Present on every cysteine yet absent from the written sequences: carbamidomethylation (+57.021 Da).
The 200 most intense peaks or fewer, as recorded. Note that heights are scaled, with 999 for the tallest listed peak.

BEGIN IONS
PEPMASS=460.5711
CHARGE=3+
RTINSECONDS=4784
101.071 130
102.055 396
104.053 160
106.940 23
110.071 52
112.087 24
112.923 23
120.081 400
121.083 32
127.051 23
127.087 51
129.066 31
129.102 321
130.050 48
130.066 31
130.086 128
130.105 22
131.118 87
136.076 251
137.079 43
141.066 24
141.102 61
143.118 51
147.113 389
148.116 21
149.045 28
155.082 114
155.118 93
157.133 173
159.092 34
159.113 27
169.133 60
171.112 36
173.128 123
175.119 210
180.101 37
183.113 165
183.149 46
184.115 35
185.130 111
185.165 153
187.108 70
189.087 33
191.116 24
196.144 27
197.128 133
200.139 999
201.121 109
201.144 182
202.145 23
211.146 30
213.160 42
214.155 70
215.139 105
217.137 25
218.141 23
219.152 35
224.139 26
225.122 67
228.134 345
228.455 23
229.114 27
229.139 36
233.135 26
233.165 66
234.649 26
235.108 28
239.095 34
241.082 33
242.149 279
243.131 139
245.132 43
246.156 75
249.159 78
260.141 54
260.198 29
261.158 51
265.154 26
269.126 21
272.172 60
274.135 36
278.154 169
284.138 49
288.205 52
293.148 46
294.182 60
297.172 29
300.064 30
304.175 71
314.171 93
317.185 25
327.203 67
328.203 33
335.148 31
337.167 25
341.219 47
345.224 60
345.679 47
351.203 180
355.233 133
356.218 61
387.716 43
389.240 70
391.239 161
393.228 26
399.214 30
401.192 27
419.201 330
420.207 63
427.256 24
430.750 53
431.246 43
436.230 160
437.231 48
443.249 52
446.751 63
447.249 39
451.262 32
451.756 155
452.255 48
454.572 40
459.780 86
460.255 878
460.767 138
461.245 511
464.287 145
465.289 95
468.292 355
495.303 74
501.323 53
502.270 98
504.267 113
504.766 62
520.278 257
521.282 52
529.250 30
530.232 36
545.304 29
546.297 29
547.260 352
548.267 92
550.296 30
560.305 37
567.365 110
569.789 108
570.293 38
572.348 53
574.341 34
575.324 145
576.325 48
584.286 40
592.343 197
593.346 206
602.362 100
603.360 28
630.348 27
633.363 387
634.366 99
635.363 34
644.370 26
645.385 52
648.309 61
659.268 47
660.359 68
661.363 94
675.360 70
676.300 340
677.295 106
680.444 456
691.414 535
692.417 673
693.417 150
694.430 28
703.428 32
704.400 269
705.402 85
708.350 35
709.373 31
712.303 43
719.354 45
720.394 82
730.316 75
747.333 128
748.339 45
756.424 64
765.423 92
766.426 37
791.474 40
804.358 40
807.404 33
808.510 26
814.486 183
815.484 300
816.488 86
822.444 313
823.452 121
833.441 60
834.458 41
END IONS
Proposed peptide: RFDQEALELMK (prob. 0.99)
PTMs: none; Elemental formula: C60H98N16O19S; Theoretical neutral mass: 1378.6915 Da; Error: -0.0 ppm; Intensity explained: 27%; Bonds covered: 9 of 10; Observed mass: 1378.691 Da
Marked peaks: 147.11 y1 | 278.15 y2 | 391.24 y3 | 520.28 y4 | 633.36 y5 | 317.19 y5^2+ | 704.40 y6 | 833.44 y7 | 304.18 b2 | 419.20 b3 | 547.26 b4 | 274.14 b4^2+ | 676.30 b5 | 747.33 b6 | 129.10 y1-H2O | 130.09 y1-NH3 | 260.14 y2-H2O | 502.27 y4-H2O | 401.19 b3-H2O | 529.25 b4-H2O | 530.23 b4-NH3 | 659.27 b5-NH3 | 730.32 b6-NH3 | 648.31 a5 | 454.57 p-H2O^3+ | 314.17 EAL internal | 356.22 LEL internal | 427.26 ALEL internal | 101.07 imm Q | 102.06 imm E | 104.05 imm M | 112.09 imm R-NH3 | 120.08 imm F | 121.08 imm F isotope | 148.12 y1 isotope | 420.21 b3 isotope | 521.28 y4 isotope | 548.27 b4 isotope | 634.37 y5 isotope | 705.40 y6 isotope | 748.34 b6 isotope
Likely interfering peptide: NLVQLGFK, 2+, precursor 459.77. Ions: 228.13 b2 | 294.18 y2 | 327.20 b3 | 351.20 y3 | 464.29 y4 | 592.34 y5 | 691.41 y6

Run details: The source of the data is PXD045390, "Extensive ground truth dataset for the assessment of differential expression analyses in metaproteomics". The digesting enzyme was trypsin. Spectra were acquired by HCD fragmentation; the instrument was Orbitrap Exploris 480.